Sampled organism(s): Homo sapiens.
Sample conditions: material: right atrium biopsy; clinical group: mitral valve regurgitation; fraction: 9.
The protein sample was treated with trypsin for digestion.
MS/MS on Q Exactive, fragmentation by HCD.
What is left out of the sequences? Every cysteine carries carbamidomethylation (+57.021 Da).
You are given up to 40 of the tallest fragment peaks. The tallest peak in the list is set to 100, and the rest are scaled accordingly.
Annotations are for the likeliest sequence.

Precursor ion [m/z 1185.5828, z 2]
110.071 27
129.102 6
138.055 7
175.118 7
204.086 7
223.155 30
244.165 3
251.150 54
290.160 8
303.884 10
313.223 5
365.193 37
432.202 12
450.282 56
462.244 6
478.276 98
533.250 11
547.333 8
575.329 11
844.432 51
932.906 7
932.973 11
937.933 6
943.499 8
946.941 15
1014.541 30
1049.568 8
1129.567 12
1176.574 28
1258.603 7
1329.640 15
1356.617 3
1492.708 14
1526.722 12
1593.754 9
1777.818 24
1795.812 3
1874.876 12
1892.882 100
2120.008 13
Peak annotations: 175.118: y(1) | 432.202: y(3) | 533.250: y(4) | 844.432: y(7) | 943.499: y(8) | 1014.541: y(9) | 1129.567: y(10) | 1258.603: y(11) | 1329.640: y(12) | 1492.708: y(13) | 1593.754: y(14) | 1892.882: y(16) | 946.941: y(16) 2+ | 2120.008: y(19) | 251.150: b(2) | 365.193: b(4) | 478.276: b(5) | 575.329: b(6) | 1356.617: b(12) | 1526.722: b(14) | 1777.818: y(15)-H2O | 1874.876: y(16)-H2O | 937.933: y(16)-H2O 2+ | 290.160: b(3)-H2O | 223.155: a(2) | 450.282: a(5) | 547.333: a(6) | 1176.574: parent-H2O 2+ | 110.071: immonium H
Rank 1: HLGGIPW(+15.99)TYAEDAVPTLTPCR (prob. 0.90)
Precursor mass error: +1.5 ppm
Matched intensity: 91%
Cleavages seen: 15 of 20